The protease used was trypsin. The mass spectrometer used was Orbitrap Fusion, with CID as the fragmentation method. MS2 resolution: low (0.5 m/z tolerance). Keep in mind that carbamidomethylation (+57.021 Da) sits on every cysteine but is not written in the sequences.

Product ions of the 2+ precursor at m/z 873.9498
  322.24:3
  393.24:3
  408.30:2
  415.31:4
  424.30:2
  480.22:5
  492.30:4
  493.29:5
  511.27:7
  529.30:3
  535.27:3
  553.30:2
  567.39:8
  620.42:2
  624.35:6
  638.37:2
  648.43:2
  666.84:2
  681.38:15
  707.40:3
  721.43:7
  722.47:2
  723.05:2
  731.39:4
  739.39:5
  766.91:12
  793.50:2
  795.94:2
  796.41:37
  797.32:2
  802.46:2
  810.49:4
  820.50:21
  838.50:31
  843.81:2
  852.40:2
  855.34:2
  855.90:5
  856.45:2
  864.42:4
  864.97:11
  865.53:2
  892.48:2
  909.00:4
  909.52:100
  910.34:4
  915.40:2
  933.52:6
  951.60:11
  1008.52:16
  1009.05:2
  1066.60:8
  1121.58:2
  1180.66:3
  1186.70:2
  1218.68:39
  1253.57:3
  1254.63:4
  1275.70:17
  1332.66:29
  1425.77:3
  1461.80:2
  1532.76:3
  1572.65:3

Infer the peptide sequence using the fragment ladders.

Precursor m/z = 873.9498, charge = 2+, neutral mass = 1745.885 Da.

y series from the C-terminal end, starting value H2O + H+ (19.018):
y2 322.24: +303.22 = a gap that may be F + R, or M(+15.99) + R (this step gives no order)
y3 393.24: +71.00 = A
y4 480.22: +86.98 = S
y5 567.39: +87.17 = S
y6 681.38: +113.99 = N
y7 796.41: +115.03 = D
y8 909.52: +113.11 = L/I
y9 1008.52: +99.00 = V
y10 1121.58: +113.06 = L/I
y11 1218.68: +97.10 = P
y12 1275.70: +57.02 = G
y13 1332.66: +56.96 = G
y14 1461.80: +129.14 = E
y15 1532.76: +70.96 = A
Beyond the last y ion, up to the whole peptide (MH+): 214.13 = a gap that may be D + V, or L/I + T (this step gives no order)

b series, read from the N-terminus, starting from a proton (1.007):
b(n) 415.31: +414.30 = residues not identified by this step
b(n) 529.30: +113.99 = a mass that would fit N, or G + G
b(n) 739.39: +210.09 = a gap that may be L/I + P (this step gives no order)
b(n) 838.50: +99.11 = V
b(n) 951.60: +113.10 = L/I
b(n) 1066.60: +115.00 = D
b(n) 1180.66: +114.06 = N
b(n) 1425.77: +245.11 = a gap that may be M + N (this step gives no order)
Subtracting water and the last b ion from MH+: 303.11 = a gap that may be F + R, or M(+15.99) + R (this step gives no order)

So far the sequence reads [gap 214.13]AEGGPLVLDNSSA[gap 303.22], with masses in place of the unread parts. Any L could be I.

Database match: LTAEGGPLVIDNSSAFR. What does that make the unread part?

214.13 = LT (calculated 214.132)
303.22 = FR (calculated 303.170)
Peptide mass: 1745.895 Da (calculated).

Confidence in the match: near certain, 99%
Matched peaks:
y(2) 322.24
y(3) 393.24
y(4) 480.22
y(5) 567.39
y(6) 681.38
y(7) 796.41
y(8) 909.52
y(9) 1008.52
y(10) 1121.58
y(11) 1218.68
y(12) 1275.70
y(12)^2+ 638.37
y(13) 1332.66
y(13)^2+ 666.84
y(14) 1461.80
y(14)^2+ 731.39
y(15) 1532.76
y(15)^2+ 766.91
b(4) 415.31
b(6) 529.30
b(8) 739.39
b(9) 838.50
b(10) 951.60
b(11) 1066.60
b(12) 1180.66
b(15) 1425.77
y(8)-NH3 892.48
b(6)-H2O 511.27
b(8)-H2O 721.43
b(9)-H2O 820.50
b(10)-H2O 933.52
a(9) 810.49
precursor-H2O^2+ 864.97
b(8)-H2O iso1 722.47
y(7) iso1 797.32
y(8) iso1 910.34